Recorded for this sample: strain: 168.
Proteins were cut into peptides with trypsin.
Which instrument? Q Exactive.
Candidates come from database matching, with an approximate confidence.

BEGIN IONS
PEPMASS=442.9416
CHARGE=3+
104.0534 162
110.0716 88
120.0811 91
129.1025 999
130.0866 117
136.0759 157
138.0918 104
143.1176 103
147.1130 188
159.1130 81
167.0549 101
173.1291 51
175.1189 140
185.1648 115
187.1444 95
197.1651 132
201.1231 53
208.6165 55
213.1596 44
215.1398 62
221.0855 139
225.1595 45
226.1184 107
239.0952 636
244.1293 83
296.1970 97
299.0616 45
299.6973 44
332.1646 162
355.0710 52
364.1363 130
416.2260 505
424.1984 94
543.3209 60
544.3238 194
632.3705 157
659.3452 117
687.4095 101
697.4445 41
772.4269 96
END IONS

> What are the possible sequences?
KIVTLLDKPSGR
ID confidence: confident

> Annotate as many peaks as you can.
175.1189 y1; 208.6165 y4^2+; 225.1595 b2-NH3; 416.2260 y4; 543.3209 y10^2+; 544.3238 y5; 659.3452 y6; 772.4269 y7

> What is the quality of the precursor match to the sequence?
By calculation the m/z is 442.9416, which means an error of -0.1 ppm.